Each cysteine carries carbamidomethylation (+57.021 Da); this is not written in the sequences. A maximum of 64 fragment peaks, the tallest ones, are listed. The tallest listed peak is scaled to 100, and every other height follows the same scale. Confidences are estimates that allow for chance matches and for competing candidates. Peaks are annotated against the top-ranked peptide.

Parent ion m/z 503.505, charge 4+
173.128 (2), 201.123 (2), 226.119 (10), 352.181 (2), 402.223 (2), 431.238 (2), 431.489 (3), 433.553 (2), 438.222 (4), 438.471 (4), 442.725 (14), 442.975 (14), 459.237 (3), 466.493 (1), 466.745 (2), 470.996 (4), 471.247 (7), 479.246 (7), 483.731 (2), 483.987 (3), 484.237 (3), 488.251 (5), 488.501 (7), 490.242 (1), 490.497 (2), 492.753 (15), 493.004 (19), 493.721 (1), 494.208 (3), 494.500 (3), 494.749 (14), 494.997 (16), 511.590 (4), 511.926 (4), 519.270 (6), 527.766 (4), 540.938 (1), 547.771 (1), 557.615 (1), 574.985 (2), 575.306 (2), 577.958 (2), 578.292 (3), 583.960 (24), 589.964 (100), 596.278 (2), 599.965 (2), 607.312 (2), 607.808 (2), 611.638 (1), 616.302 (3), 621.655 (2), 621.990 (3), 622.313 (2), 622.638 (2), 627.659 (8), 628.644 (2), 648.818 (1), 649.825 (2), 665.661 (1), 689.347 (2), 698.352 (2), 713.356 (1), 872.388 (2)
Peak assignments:
y16(3+)	589.96
y16(4+)+i	442.98
y16(4+)	442.73
b2-18	226.12
y17(3+)	627.66
y17(4+)+i	471.25
y5	479.25
y14(3+)	519.27
b13(3+)+i	511.93
y17(4+)	471.00
b13(3+)	511.59
y10(2+)	527.77
y9(2+)	459.24
y6	616.30
internal SL-28	173.13
y10(3+)	352.18
b12-18(2+)	689.35
y12(2+)	649.83
b12(2+)	698.35
internal SL	201.12
y12(3+)	433.55
y15(3+)	557.62
b6	713.36
b9(2+)	547.77
Sequence: [+43.0058]-SLPDRTPFHTSLHSGTSK
Confidence: 75%
Precursor neutral mass: 2009.991 Da

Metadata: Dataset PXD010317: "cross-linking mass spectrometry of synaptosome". This one is from Mus musculus. The sample: run type: fraction series; strain: C57BL/6; material: hippocampus; extract: synaptosome fraction; treatment: DSSO cross-linking; fraction: SCX fraction 18. Proteins were proteolysed with trypsin. The measurements used LTQ Orbitrap Elite as the mass spectrometer and CID for fragmentation.